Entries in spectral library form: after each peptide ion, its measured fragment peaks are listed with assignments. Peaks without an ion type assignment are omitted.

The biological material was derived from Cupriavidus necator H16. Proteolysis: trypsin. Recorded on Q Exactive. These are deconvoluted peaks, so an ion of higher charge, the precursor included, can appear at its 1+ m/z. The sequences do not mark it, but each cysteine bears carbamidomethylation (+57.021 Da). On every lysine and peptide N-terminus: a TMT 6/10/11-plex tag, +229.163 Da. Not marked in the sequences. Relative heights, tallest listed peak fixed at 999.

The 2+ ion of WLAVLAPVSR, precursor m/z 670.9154
112.088	28	imm R-NH3
158.093	49	y1-NH3
159.092	54	imm W
175.120	198	y1
230.171	473	intact tag
245.125	42	y2-NH3
284.198	33	int. LAV
388.256	70	a1
416.251	151	b1
441.247	73	y4-NH3
458.274	55	y4
529.340	75	b2
600.372	130	b3
642.396	55	y6
699.440	178	b4
741.464	52	y7
883.563	112	b6
925.584	172	y9
1340.828	999	p
Confidence: 99%

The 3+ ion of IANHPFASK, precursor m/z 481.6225
110.072	999	imm H
120.082	146	imm F
217.135	405	int. PF-CO
230.171	678	intact tag
245.129	156	int. PF
315.261	107	a1
343.256	170	b1
376.277	340	y1
414.293	207	b2
463.309	288	y2
500.341	117	a3
528.336	679	b3
534.346	547	y3
637.400	336	a4
648.367	61	b4-NH3
665.395	327	b4
681.414	370	y4
778.467	189	y5
Confidence: 99%

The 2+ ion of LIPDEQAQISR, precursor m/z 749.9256
101.072	128	imm Q
102.056	38	imm E
112.088	79	imm R-NH3
158.093	60	y1-NH3
175.120	288	y1
185.093	38	int. PD-CO
200.104	44	int. QA
213.088	48	int. PD
230.172	999	intact tag
245.126	43	y2-NH3
262.153	34	y2
315.261	254	a1
342.132	57	int. PDE
343.256	802	b1
428.346	143	a2
456.341	479	b2
470.192	40	int. PDEQ
668.422	139	b4
669.288	57	int. PDEQAQ
702.392	114	y6
797.465	77	b5
831.435	371	y7
925.524	70	b6
946.462	47	y8
1026.489	39	y9-NH3
1043.515	714	y9
1124.619	53	b8
1156.600	186	y10
Confidence: 99%

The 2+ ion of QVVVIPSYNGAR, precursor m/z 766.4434
101.072	17	imm Q
112.088	41	imm R-NH3
136.076	69	imm Y
158.093	60	y1-NH3
167.082	16	int. PS-H2O
175.120	187	y1
185.093	29	int. PS
199.145	22	int. VV
229.131	16	y2-NH3
230.171	439	intact tag
286.153	28	y3-NH3
298.213	22	int. VVV
303.179	34	y3
330.235	154	a1
358.230	421	b1
400.196	46	y4-NH3
417.222	16	y4
429.304	87	a2
457.299	263	b2
462.200	33	int. PSYN
528.373	23	a3
556.368	275	b3
580.284	16	y5
627.442	16	a4
655.436	308	b4
747.343	79	y7-NH3
757.441	30	p-H2O^2+
764.370	223	y7
768.519	210	b5
860.429	20	y8-NH3
877.455	107	y8
952.602	16	b7
976.523	148	y9
1075.592	205	y10
1174.660	203	y11
1531.884	999	p
Confidence: 99%

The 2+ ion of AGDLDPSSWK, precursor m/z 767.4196
159.092	52	imm W
230.171	959	intact tag
273.214	93	a1
282.110	71	int. DPS-H2O
300.120	183	int. DPS
301.209	134	b1
358.232	42	b2
376.277	377	y1
473.258	379	b3
562.356	120	y2
586.342	55	b4
649.389	80	y3
701.368	715	b5
833.474	719	y5
948.500	41	y6
1061.583	72	y7
1533.836	999	p
Confidence: 99%